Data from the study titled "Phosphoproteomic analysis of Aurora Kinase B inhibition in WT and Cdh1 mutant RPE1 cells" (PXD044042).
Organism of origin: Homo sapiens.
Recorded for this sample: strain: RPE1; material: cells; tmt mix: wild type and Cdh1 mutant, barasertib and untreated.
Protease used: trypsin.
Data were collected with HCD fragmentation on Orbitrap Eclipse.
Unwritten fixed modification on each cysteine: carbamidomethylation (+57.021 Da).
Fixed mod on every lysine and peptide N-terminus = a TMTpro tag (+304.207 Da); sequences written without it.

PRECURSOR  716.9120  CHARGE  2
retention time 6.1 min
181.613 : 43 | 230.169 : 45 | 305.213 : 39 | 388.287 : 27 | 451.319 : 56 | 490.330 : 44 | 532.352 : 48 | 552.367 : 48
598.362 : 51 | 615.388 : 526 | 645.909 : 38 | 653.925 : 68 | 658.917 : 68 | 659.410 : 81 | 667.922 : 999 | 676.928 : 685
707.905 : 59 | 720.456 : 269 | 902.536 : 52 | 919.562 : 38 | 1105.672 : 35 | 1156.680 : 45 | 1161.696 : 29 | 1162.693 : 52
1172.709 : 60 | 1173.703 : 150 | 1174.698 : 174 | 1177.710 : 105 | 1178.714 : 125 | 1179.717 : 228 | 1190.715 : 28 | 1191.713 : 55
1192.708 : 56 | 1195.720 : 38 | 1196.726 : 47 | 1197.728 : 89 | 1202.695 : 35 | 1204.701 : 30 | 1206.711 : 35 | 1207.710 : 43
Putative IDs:
1) ART[Phospho]PATK	confident
PTMs: phosphorylation on T3; Chemical formula: C47[13C]14H108N13[15N]4O19P; Monoisotopic mass: 1431.8096 Da; Error: -0.1 ppm; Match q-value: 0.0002; Protein's organism: Homo sapiens; Residues the ladder does not order: A1-R2, P4-A5
Fragment annotation: whole tag at 305.213 | y1 at 451.319 | b2 at 532.352 | y2 at 552.367 | b3-H3PO4 at 615.388 | precursor-H3PO4 2+ at 667.922 | precursor-H2O 2+ at 707.905 | y4 at 720.456